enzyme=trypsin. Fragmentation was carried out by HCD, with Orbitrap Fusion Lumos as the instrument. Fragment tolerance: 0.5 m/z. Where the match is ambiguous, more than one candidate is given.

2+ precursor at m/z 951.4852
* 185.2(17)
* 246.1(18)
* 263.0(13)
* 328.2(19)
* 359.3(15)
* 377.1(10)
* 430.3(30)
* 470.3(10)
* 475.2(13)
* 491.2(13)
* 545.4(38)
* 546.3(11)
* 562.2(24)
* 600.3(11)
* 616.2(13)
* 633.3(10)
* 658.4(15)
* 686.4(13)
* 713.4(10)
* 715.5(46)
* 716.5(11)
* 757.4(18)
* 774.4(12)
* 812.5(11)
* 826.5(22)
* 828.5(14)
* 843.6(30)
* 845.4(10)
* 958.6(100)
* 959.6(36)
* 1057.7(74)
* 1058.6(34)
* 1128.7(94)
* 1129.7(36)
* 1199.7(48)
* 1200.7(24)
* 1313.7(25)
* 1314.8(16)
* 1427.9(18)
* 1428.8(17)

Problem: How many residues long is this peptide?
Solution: Residue count: 18.

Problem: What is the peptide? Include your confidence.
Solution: IVDM[Oxidation]NNAAVDQGIDALVK
Posterior probability: 0.99

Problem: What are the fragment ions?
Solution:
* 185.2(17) a2
* 246.1(18) y2
* 263.0(13) none
* 328.2(19) b3
* 359.3(15) y3
* 377.1(10) none
* 430.3(30) y4
* 470.3(10) none
* 475.2(13) b4
* 491.2(13) none
* 545.4(38) y5
* 546.3(11) y5 isotope
* 562.2(24) none
* 600.3(11) y12 2+
* 616.2(13) none
* 633.3(10) none
* 658.4(15) y6
* 686.4(13) b6-NH3
* 713.4(10) none
* 715.5(46) y7
* 716.5(11) y7 isotope
* 757.4(18) b7-NH3
* 774.4(12) b7
* 812.5(11) none
* 826.5(22) y8-NH3
* 828.5(14) b8-NH3
* 843.6(30) y8
* 845.4(10) b8
* 958.6(100) y9
* 959.6(36) y9 isotope
* 1057.7(74) y10
* 1058.6(34) y10 isotope
* 1128.7(94) y11
* 1129.7(36) y11 isotope
* 1199.7(48) y12
* 1200.7(24) y12 isotope
* 1313.7(25) y13
* 1314.8(16) y13 isotope
* 1427.9(18) y14
* 1428.8(17) y14 isotope